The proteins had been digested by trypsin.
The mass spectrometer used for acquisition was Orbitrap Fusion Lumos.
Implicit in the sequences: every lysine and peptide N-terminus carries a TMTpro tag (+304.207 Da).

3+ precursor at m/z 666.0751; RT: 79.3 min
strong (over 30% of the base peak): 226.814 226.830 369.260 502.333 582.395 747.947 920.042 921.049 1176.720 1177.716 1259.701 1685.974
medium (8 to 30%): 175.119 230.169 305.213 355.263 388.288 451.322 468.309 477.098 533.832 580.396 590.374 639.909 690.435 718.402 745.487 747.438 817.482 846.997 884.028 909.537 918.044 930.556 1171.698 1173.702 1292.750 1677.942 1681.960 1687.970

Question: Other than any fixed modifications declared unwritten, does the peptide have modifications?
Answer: No, there is none to report.

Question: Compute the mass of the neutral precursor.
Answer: It comes to 1995.203 Da, via (m/z − 1.00728) × 3.

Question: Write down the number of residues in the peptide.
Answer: It contains 12 residues.

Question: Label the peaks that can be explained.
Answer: y1 (175.12); tag ion (305.21); b1++ (369.26); b3++ (468.31); y4 (502.33); b4++ (533.83); b5++ (590.37); b6++ (639.91); b7++ (690.44); y6 (718.40); b8++ (747.95); y7 (817.48); y8 (930.56); y11 (1259.70)

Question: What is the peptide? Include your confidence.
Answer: KPTMLVTDLTLR
Confidence: very high, 99%
Alternatives: none in contention

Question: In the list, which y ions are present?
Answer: y1, y4, y6, y7, y8 and y11.

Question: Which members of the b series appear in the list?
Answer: b1, b3, b4, b5, b6, b7 and b8.